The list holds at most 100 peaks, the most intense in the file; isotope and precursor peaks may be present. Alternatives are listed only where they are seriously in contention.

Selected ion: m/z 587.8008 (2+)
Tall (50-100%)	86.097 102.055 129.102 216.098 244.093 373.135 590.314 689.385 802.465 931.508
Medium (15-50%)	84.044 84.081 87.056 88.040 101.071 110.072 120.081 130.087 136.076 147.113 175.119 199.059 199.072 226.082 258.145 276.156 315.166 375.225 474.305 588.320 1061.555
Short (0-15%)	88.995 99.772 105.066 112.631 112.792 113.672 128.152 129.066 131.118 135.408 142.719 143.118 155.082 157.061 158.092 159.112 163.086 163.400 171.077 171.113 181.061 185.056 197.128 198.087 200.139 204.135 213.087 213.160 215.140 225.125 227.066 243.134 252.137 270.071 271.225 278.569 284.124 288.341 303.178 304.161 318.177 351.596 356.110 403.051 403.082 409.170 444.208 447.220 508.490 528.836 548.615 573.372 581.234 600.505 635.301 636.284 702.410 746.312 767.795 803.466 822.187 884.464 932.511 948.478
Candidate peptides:
1. NEELVSQVEK | 99%
Error: -0.6 ppm
Matched intensity: 61%
Cleavages seen: 7 of 9
Measured neutral mass: 1173.587 Da
Order not shown by the fragments: N1-E2, S6-Q7
What each peak is:
m/z 84.04: imm. E-H2O
m/z 84.08: imm. K-NH3
m/z 86.10: imm. L/I
m/z 87.06: a1
m/z 101.07: imm. Q
m/z 102.06: imm. E
m/z 129.10: y1-H2O
m/z 130.09: y1-NH3
m/z 147.11: y1
m/z 213.16: int. LV
m/z 215.14: int. EL-CO
m/z 216.10: a2
m/z 225.13: int. EL-H2O
m/z 226.08: b2-H2O
m/z 227.07: b2-NH3
m/z 243.13: int. EL
m/z 244.09: b2
m/z 258.15: y2-H2O
m/z 276.16: y2
m/z 315.17: int. VSQ
m/z 356.11: b3-NH3
m/z 373.14: b3
m/z 375.23: y3
m/z 444.21: int. SQVE
m/z 590.31: y5
m/z 689.39: y6
m/z 802.47: y7
m/z 931.51: y8
m/z 932.51: y8 isotope
Further peaks fit a co-eluting peptide: IGSNTEVTVVR, charge 2, m/z 587.83; its peaks: b2 171.11, y1 175.12, y4 474.31, y5 573.37, y6 702.41, y7 803.47, y10 1061.56

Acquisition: Sample origin: Schistosoma mansoni. Experimental condition: material: esophageal fragment; time: adult, 45 days after mouse infection. Proteins were subjected to digestion with trypsin.